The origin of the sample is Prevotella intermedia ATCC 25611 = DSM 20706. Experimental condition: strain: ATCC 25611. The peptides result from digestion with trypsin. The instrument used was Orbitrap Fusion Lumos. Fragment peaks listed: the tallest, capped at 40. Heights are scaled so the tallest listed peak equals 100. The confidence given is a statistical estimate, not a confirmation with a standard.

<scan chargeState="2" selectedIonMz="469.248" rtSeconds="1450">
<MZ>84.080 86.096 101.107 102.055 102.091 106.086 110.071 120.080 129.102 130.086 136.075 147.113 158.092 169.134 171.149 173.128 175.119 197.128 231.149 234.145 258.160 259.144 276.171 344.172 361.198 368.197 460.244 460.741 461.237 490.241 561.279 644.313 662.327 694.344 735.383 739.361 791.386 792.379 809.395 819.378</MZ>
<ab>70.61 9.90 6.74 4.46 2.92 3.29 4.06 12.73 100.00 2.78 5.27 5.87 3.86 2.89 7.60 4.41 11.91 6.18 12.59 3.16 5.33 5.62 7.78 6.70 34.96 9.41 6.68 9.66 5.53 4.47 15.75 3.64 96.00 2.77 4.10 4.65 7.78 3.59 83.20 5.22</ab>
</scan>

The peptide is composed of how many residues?
It has 7 residues.

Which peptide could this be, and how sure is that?
KFTAEWR (confident, 99%)

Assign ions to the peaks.
662.327 (y5) | 809.395 (y6) | 84.080 (imm K-NH3) | 361.198 (y2) | 561.279 (y4) | 120.080 (imm F) | 175.119 (y1) | 276.171 (b2) | 791.386 (y6-H2O) | 101.107 (a1) | 344.172 (y2-NH3) | 460.244 (prec-H2O^2) | 259.144 (b2-NH3) | 258.160 (b2-H2O) | 490.241 (y3) | 102.055 (imm E) | 158.092 (y1-NH3) | 644.313 (y5-H2O)